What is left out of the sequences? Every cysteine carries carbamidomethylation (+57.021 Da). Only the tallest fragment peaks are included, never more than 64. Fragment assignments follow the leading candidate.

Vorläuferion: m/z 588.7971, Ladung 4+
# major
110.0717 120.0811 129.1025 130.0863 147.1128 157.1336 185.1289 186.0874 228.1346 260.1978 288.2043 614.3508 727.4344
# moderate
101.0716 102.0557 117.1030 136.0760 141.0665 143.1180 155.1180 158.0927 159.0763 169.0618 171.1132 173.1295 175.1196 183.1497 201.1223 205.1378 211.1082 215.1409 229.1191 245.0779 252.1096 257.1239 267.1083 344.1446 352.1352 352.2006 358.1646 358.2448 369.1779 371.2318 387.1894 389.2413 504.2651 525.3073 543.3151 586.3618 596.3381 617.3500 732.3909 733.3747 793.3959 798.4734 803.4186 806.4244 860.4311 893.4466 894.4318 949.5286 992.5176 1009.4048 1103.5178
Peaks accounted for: 147.11 (y1 +K), 260.20 (y2 +L), 389.24 (y3 +E), 504.27 (y4 +D), 617.35 (y5 +I), 803.42 (y7 +AD), 860.43 (y8 +G), 1103.52 (y10 +NE), 543.32 (b5), 614.35 (b6 +A), 727.43 (b7 +I), 798.47 (b8 +A), 129.10 (y1-H2O), 130.09 (y1-NH3), 371.23 (y3-H2O), 155.12 (b3-H2O 2+), 525.31 (b5-H2O), 596.34 (b6-H2O), 257.12 (internal-ANA), 344.14 (internal-DID), 387.19 (internal-VESA), 102.06 (E immonium), 110.07 (H immonium)
Putative peptide: KVVESAIANAEHNEGADIDELK
Estimated confidence: secure, 99%
Modifications: none; Chemical formula: C99H162N28O38; Calculated monoisotopic mass: 2351.1605 Da; Precursor error: -0.5 ppm; Bonds covered: 12 of 21; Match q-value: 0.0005; Protein: Large ribosomal subunit protein uL22 (rplV, Q0K624); Organism: Cupriavidus necator; Order taken from the database: K1-S5, N9-H12, N13-E14, A16-D17

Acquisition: Biological source: Cupriavidus necator H16. The sample: strain: Re2058/pCB113 (derived from H16); material: promoter pull-down eluate from crude protein extract; medium: mineral salts medium with canola oil and urea; treatment: promoter DNA pull-down. The protein sample was treated with trypsin for digestion. Run on Q Exactive HF. Note that fragments of known charge are reported as if singly charged.